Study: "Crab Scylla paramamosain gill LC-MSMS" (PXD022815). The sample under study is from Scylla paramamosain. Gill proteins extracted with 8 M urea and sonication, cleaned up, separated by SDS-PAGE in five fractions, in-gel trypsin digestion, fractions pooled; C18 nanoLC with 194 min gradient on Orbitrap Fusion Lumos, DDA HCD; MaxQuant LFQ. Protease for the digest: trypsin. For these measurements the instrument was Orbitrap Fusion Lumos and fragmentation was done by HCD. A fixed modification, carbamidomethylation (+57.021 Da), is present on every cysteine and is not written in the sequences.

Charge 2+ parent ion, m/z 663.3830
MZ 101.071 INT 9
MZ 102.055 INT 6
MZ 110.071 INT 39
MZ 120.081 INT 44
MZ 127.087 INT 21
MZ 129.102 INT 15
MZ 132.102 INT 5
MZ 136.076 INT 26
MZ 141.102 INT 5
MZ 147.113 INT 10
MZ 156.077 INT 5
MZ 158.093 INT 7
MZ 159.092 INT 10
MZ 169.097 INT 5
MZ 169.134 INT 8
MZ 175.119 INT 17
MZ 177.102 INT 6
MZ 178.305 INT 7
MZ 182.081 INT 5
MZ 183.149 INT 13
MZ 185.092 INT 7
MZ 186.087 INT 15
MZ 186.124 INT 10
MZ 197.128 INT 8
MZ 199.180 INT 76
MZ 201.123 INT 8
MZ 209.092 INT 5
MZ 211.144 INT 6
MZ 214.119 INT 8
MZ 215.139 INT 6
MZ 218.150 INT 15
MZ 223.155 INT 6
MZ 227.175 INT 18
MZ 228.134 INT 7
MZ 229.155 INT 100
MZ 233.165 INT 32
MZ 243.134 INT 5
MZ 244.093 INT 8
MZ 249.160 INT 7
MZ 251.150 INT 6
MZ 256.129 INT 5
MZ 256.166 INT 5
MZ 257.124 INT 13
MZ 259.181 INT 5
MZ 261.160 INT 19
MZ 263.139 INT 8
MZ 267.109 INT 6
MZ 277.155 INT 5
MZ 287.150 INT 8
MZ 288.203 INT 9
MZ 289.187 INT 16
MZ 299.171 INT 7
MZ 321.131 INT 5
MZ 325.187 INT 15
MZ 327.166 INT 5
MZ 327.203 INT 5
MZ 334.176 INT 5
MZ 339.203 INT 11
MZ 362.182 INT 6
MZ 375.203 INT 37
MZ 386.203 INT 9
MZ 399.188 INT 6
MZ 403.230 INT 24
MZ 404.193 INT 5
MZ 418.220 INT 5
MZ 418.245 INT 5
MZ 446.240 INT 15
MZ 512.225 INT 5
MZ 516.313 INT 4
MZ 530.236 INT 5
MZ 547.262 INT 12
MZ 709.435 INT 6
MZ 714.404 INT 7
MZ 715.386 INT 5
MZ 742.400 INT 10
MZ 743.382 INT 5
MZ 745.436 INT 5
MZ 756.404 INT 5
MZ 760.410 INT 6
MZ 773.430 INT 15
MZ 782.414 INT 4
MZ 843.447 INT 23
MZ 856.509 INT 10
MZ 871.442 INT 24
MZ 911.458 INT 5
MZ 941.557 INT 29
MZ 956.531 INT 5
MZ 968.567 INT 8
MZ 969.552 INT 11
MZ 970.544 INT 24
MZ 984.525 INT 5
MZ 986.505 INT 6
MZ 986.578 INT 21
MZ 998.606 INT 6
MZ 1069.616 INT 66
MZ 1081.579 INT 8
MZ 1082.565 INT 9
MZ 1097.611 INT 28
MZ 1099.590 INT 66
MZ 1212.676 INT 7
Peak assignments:
101.071  imm Q
102.055  imm E
120.081  imm F
132.102  y1
199.180  a2
211.144  y2-H2O
227.175  b2
229.155  y2
325.187  int(PVQ)
339.203  y3-H2O
418.220  int(NFR)
547.262  int(ENFR)
709.435  y6
745.436  a6
756.404  b6-NH3
773.430  b6
856.509  y7
941.557  a8
969.552  b8
970.544  y8
1069.616  a9
1081.579  y9-H2O
1082.565  y9-NH3
1097.611  b9
1099.590  y9
1212.676  y10
Peptide: LIENFRPVQPL [99%]
Formula: C62H100N16O16 | Monoisotopic mass: 1324.7503 Da | Bond coverage: 9 of 10 | Species: Scylla paramamosain | Specificity: one end was not made by the enzyme | Order not shown by the fragments: P7-V8